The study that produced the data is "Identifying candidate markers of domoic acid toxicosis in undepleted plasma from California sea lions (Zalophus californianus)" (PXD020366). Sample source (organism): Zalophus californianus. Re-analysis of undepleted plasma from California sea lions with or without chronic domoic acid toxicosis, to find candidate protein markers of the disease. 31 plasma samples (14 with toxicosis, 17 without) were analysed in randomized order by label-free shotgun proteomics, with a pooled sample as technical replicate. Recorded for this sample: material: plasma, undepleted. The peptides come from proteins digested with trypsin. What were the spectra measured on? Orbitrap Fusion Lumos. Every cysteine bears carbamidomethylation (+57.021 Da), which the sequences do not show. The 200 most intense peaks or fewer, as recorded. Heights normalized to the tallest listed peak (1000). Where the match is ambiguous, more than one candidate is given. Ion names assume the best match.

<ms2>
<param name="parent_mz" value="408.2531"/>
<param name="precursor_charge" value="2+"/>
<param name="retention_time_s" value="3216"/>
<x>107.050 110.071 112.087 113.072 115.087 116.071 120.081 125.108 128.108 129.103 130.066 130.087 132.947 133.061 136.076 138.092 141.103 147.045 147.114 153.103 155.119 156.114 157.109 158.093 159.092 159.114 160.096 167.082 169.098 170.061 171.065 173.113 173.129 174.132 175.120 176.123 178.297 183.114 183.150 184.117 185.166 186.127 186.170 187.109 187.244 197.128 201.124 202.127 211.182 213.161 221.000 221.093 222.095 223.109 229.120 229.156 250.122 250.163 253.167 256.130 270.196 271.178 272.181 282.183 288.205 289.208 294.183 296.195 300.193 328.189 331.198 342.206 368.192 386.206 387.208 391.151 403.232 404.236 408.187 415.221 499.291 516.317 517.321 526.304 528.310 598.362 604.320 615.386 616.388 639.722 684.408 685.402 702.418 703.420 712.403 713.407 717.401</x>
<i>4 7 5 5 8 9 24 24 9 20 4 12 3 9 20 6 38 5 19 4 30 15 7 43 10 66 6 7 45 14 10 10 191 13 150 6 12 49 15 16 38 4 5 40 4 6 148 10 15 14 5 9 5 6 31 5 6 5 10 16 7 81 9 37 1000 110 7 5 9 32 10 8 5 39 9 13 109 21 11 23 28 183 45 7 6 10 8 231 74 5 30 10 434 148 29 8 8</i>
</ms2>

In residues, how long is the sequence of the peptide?
Number of residues: 7.

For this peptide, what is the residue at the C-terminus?
Arginine, symbol R.

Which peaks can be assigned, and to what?
  175.120 y1
  288.205 y2
  403.232 y3
  516.317 y4
  615.386 y5
  702.418 y6
  201.124 b2
  300.193 b3
  528.310 b5
  157.109 y1-H2O
  158.093 y1-NH3
  270.196 y2-H2O
  271.178 y2-NH3
  386.206 y3-NH3
  499.291 y4-NH3
  598.362 y5-NH3
  684.408 y6-H2O
  183.114 b2-H2O
  282.183 b3-H2O
  173.129 a2
  159.114 int(SV-CO)
  169.098 int(SV-H2O)
  185.166 int(VL-CO)
  187.109 int(SV)
  213.161 int(VL)
  229.120 int(LD)
  328.189 int(VLD)
  342.206 int(LDL)
  415.221 int(SVLD)
  112.087 immonium R-NH3
  174.132 a2 isotope
  176.123 y1 isotope
  184.117 b2-H2O isotope
  186.170 int(VL-CO) isotope
  202.127 b2 isotope
  272.181 y2-NH3 isotope
  289.208 y2 isotope
  387.208 y3-NH3 isotope
  404.236 y3 isotope
  517.321 y4 isotope
  616.388 y5 isotope
  703.420 y6 isotope

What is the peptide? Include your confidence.
LSVLDLR
Assignment confidence: 0.99
Also possible: none